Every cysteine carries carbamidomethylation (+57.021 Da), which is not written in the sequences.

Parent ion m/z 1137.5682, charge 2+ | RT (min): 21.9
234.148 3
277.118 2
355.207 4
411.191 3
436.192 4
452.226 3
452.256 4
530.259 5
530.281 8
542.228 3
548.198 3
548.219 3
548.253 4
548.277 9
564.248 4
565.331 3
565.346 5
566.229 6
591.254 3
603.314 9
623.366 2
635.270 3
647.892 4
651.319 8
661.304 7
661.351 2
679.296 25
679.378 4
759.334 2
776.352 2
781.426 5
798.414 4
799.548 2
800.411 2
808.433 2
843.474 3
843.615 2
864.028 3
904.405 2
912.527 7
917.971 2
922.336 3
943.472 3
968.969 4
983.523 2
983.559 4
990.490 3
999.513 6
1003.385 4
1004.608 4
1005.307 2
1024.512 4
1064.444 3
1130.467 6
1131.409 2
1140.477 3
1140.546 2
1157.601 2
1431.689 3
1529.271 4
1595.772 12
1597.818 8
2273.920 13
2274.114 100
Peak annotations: none
Best candidate: unknown
Observed mass: 2273.122 Da

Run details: Peptides were produced with trypsin as the protease. Instrument and fragmentation method: autoflex, CID.